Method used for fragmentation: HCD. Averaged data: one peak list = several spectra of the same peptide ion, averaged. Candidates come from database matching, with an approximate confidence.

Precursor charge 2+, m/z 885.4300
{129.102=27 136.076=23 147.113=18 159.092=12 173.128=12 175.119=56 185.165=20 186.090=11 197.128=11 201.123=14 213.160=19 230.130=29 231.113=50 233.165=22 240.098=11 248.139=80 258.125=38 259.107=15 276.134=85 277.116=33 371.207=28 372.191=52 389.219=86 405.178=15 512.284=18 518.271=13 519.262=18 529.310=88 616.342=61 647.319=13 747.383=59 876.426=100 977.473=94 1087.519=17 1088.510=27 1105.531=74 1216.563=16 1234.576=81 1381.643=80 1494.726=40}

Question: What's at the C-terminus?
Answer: Residue: arginine (R).

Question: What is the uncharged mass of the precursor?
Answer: M = (m/z − 1.00728) × 2 = 1768.845 Da.

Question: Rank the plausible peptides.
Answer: QFLFEQTEMSPGTVR
Conf.: confident, 99%

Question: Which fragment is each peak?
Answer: 173.128 int. TV-CO; 175.119 y1; 201.123 int. TV; 248.139 a2; 258.125 b2-H2O; 259.107 b2-NH3; 276.134 b2; 277.116 int. FE; 371.207 b3-H2O; 372.191 b3-NH3; 389.219 b3; 405.178 int. FEQ; 512.284 y5-NH3; 518.271 b4-H2O; 519.262 b4-NH3; 529.310 y5; 616.342 y6; 647.319 b5-H2O; 747.383 y7; 876.426 y8; 977.473 y9; 1087.519 y10-H2O; 1088.510 y10-NH3; 1105.531 y10; 1216.563 y11-H2O; 1234.576 y11; 1381.643 y12; 1494.726 y13

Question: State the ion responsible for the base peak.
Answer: The annotation at m/z 876.426 is y8, which stands for the last 8 residues (EMSPGTVR), charge 1+.

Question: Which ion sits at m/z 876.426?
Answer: The peak at m/z 876.426 is assigned to y8, which represents the last 8 residues (EMSPGTVR), charge 1+.

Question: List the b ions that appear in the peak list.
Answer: b2 and b3.